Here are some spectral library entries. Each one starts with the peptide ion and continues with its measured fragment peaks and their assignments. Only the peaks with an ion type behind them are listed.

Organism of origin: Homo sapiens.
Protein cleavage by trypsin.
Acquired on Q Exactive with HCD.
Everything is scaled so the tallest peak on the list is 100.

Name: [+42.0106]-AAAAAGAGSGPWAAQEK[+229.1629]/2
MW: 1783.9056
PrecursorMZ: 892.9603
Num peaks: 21
157.098 4 a2
185.092 43 b2
214.119 5 AAA internal
228.135 15 a3
230.170 54 whole tag
256.129 99 b3
256.143 8 PW-CO internal
284.139 7 PW internal
327.167 100 b4
376.276 52 y1
398.203 44 b5
455.225 47 b6
505.318 27 y2
526.261 8 b7
633.377 32 y3
704.411 37 y4
775.453 37 y5
1058.581 23 y7
1115.600 19 y8
1202.631 9 y9
1259.658 22 y10
Chance of being right: 99%

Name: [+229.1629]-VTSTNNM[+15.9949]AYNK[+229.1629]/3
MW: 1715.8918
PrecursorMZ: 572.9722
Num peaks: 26
136.076 27 Y immonium
229.093 2 NN internal
230.170 91 whole tag
262.085 4 NM[+15.9949] internal
301.244 12 a1
329.239 29 b1
376.275 46 y1
430.286 22 b2
473.292 23 y2-NH3
489.321 3 a3
490.319 100 y2
499.305 11 b3-H2O
517.318 30 b3
590.369 3 a4
600.354 12 b4-H2O
618.366 25 b4
636.354 7 y3-NH3
653.382 73 y3
704.416 12 a5
714.397 8 b5-H2O
724.419 36 y4
732.409 54 b5
807.460 4 y5-CH4SO
818.458 7 a6
829.426 19 b6-NH3
846.452 35 b6
Chance of being right: 99%

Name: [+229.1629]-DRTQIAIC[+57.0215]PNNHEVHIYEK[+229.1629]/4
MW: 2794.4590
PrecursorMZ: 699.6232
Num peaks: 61
133.043 5 C(cam) immonium
209.140 5 VH-CO internal
212.103 8 PN internal
230.170 27 whole tag
237.134 12 VH internal
249.098 4 HE-H2O internal
251.151 14 b2++
252.109 2 NH internal
267.108 6 HE internal
326.146 9 PNN internal
345.197 5 b1
348.166 4 HEV-H2O internal
350.219 4 VHI internal
357.193 4 b4-NH3++
365.706 5 b4++
366.177 7 HEV internal
376.276 38 y1
422.248 4 b5++
457.766 21 b6++
459.766 10 y5++
486.176 5 C[+57.0215]PNN internal
505.318 34 y2
509.301 2 y6++
514.309 22 b7++
550.617 18 b12+++
592.247 6 PNNHE internal
593.631 40 b13+++
594.328 32 b8++
626.654 15 b14+++
642.853 3 b9++
668.381 100 y3
672.340 6 b15+++
691.312 2 PNNHEV internal
713.378 10 b4-NH3
730.408 2 b4
748.382 9 b11-NH3++
756.391 4 y10++
756.892 59 b11++
781.466 52 y4
804.921 5 y11++
816.912 7 b12-NH3++
825.419 12 b12++
826.462 4 b5-NH3
843.488 4 b5
881.431 7 b13-NH3++
886.531 2 a6
889.940 12 b13++
897.499 7 b6-NH3
914.526 10 b6
918.526 30 y5
930.960 4 b14-NH3++
939.481 6 b14++
999.613 11 a7
1010.583 3 b7-NH3
1017.591 15 y6
1027.611 15 b7
1146.638 5 y7
1159.642 5 a8
1170.618 2 b8-NH3
1187.643 10 b8
1512.774 7 b11
Chance of being right: 99%